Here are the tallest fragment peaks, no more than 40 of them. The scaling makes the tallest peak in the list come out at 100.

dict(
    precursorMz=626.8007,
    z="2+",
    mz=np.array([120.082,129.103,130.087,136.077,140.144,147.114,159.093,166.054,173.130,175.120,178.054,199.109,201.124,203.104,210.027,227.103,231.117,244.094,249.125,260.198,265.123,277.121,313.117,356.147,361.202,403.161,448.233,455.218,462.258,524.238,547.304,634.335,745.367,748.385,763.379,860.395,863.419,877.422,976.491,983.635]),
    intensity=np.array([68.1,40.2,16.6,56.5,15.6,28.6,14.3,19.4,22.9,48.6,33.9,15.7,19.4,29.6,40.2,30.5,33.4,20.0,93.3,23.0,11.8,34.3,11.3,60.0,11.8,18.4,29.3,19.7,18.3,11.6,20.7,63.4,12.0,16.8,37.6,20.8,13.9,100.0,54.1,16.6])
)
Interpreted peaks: {"y(1) +R": 175.120, "y(2) +W": 361.202, "y(3) +S": 448.233, "y(4) +V": 547.304, "y(5) +S": 634.335, "y(6) +E": 763.379, "y(7) +N": 877.422, "y(8) +V": 976.491, "b(2) +EF": 277.121, "y(6)-H2O": 745.367, "y(7)-NH3": 860.395, "a(2)": 249.125, "int(NE)": 244.094, "F immonium": 120.082, "W immonium": 159.093}
Top candidate: EFVNESVSWR (99%)
PTMs: none
Chemical formula: C56H81N15O18
Calculated mass: 1251.5884 Da
Precursor error: -1.2 ppm
Share of listed intensity explained: 50%
Bond coverage: 8 of 9
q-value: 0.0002
Protein: NEDD4-binding protein 1 (N4BP1, O75113)
Position in protein: 727-736
Measured neutral mass: 1251.587 Da
Residues whose order the peaks leave open: E1-F2

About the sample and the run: The material is from Homo sapiens. The sample: strain: Jurkat clone E6-1; material: cells; medium: RPMI-1640 with 10% FBS. Proteolysis: trypsin. The peptides were measured on Q Exactive. Peaks come from MaxQuant's processed lists, in which most multiply charged fragments are given as 1+.